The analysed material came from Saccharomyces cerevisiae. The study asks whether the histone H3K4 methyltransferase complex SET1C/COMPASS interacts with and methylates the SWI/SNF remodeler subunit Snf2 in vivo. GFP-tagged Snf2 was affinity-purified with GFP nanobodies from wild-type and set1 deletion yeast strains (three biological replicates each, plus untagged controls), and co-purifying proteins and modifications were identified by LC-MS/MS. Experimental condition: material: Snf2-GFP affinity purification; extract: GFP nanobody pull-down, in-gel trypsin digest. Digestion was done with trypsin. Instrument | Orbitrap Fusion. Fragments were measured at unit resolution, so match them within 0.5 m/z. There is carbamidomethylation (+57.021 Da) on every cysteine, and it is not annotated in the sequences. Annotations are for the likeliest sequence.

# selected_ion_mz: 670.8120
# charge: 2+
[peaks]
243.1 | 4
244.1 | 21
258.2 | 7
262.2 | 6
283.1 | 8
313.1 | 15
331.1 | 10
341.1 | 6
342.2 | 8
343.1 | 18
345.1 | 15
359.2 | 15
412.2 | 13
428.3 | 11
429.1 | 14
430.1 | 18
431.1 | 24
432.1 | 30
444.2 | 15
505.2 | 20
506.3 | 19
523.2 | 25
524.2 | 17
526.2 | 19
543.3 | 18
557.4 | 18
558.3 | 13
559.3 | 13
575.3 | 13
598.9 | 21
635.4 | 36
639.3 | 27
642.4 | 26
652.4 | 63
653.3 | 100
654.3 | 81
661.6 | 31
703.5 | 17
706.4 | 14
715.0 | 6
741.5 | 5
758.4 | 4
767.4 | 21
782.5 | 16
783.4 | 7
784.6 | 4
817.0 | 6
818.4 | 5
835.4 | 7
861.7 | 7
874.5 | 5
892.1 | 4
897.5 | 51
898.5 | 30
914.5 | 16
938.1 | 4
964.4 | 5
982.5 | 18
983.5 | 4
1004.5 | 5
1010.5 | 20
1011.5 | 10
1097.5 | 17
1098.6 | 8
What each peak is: 243.1 -> b2; 244.1 -> y2-H2O; 262.2 -> y2; 341.1 -> y3-H2O; 342.2 -> y3-NH3; 359.2 -> y3; 444.2 -> a5; 635.4 -> b6; 661.6 -> p-H2O++; 706.4 -> y6; 964.4 -> b9-H2O; 982.5 -> b9; 983.5 -> b9 isotope
Plausible peptides: {"ELAASYDTMPSR": 0.90}
Formula: C56H89N15O21S; Precursor error: +1.2 ppm; Backbone bonds with an ion: 4 of 11; Protein: Uncharacterized peptide chain release factor-like protein YLR281C, mitochondrial (YLR281C, Q05863); Organism: Saccharomyces cerevisiae; Precursor neutral mass: 1339.609 Da; Residues the ladder does not order: E1-L2, A3-Y6, D7-M9, S11-R12